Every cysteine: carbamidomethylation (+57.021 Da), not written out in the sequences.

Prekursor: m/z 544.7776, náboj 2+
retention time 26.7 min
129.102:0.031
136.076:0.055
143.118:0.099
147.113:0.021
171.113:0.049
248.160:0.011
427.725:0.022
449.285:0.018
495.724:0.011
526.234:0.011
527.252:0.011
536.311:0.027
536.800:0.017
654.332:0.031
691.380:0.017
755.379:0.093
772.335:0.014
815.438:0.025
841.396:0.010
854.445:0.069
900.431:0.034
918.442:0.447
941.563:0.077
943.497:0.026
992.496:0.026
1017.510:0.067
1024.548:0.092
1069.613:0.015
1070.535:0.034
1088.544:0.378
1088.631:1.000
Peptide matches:
1) AVYTKMM[+15.9949]TK (0.55)
2) AVYTKM[+15.9949]MTK (0.40)
The peaks do not settle the modification site.
From protein: Glucose-6-phosphate 1-dehydrogenase (G6PD, P11413); Protein's organism: Homo sapiens; Measured neutral mass: 1087.541 Da
Identified fragments (top candidate):
  129.102 y1-H2O+
  136.076 Imm-Y
  143.118 a2+
  147.113 y1+
  171.113 b2+
  248.160 y2+
  526.234 y4+
  654.332 y5+
  691.380 y6-CH4SO+
  755.379 y6+
  841.396 b7+
  854.445 y7-CH4SO+
  900.431 y7-H2O+
  918.442 y7+
  1017.510 y8+
  1088.544 precursor+

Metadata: Source species: Homo sapiens. Sample conditions: strain: Jurkat; material: cells; health: T-cell acute lymphoblastic leukemia; treatment: lysis with sodium deoxycholate; dose: 0.25% (w/v); extract: HLA class I immunoprecipitation (W6/32); fraction: pooled even fractions. Digestion protocol: none (no protease). Data were collected on Orbitrap Fusion Lumos.